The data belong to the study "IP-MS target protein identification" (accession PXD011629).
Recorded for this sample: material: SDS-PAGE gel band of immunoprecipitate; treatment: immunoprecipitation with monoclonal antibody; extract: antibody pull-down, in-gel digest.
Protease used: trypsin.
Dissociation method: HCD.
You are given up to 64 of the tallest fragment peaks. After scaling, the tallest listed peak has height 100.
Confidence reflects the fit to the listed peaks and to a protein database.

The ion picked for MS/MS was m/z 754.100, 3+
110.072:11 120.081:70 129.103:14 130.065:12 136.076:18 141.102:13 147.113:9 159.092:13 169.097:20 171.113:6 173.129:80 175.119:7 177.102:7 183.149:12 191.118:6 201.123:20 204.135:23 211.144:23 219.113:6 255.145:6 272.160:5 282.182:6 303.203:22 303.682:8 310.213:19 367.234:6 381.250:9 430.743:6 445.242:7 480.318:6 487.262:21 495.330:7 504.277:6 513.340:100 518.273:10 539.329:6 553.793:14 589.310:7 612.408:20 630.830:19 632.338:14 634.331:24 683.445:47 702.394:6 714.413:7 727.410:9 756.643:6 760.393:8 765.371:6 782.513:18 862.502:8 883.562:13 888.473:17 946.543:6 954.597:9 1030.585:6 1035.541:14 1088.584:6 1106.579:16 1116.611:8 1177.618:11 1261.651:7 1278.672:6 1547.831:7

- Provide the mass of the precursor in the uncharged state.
  2259.278 Da [(m/z − 1.00728) × 3].

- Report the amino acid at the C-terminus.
  Residue: lysine (K).

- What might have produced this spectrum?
  SIPAITRYWFAATVAVPLVGK, 99%

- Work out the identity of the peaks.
  120.081 F immonium | 129.103 y1-H2O | 136.076 Y immonium | 141.102 internal-PA-CO | 147.113 y1 | 159.092 W immonium | 169.097 internal-PA | 171.113 internal-VA | 173.129 a2 | 183.149 internal-IP-CO | 191.118 internal-FA-CO | 201.123 b2 | 204.135 y2 | 211.144 internal-IP | 219.113 internal-FA | 272.160 internal-ATV | 282.182 internal-IPA | 303.203 y3 | 310.213 internal-VPL | 367.234 internal-VAVP | 381.250 internal-AVPL | 513.340 y5 | 539.329 internal-PAITR | 612.408 y6 | 683.445 y7 | 702.394 internal-PAITRY | 782.513 y8 | 883.562 y9 | 946.543 y17²⁺ | 954.597 y10 | 1030.585 y19²⁺ | 1088.584 b9

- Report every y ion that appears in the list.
  y1, y2, y3, y5, y6, y7, y8, y9, y10, y17 and y19.

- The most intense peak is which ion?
  The identity of the m/z 513.340 peak is y5: the last 5 residues (PLVGK), charge 1+.

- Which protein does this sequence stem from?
  Derlin-1 (DERL1, Q9BUN8, Homo sapiens), residues 10 to 30.